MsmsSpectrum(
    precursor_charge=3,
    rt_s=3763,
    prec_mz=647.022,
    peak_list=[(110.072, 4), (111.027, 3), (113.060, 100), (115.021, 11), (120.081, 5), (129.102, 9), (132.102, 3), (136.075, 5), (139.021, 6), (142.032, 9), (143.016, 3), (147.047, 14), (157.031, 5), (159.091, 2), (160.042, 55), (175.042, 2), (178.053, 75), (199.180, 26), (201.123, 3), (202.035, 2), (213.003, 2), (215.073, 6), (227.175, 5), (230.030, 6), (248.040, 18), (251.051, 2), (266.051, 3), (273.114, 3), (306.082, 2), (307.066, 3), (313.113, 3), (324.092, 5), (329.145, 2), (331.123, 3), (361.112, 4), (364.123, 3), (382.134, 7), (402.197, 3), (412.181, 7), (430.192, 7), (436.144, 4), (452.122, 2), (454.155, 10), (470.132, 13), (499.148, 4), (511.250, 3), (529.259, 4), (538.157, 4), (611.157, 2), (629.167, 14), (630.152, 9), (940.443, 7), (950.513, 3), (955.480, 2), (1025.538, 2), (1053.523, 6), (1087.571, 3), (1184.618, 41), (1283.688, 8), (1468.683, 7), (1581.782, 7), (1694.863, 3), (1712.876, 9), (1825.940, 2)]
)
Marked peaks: 132.10 -> y1, 950.51 -> y8, 1087.57 -> y9, 1184.62 -> y10, 1283.69 -> y11, 1712.88 -> y16, 227.18 -> b2, 1694.86 -> b16, 199.18 -> a2, 110.07 -> immonium H, 136.08 -> immonium Y
Peptide matches:
* IIGGDTVVPHSRPYMALL (confidence 0.90)
Mods: none
Molecular formula: C88H143N23O24S
Intensity explained: 18%
Cleavages seen: 7 of 17
Stretches of unproven order: G3-V7, S11-A16

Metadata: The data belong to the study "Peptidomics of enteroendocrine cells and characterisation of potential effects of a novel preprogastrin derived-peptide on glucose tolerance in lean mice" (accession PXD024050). The sample comes from Mus musculus. No protease was used to prepare these peptides. MS used: Q Exactive.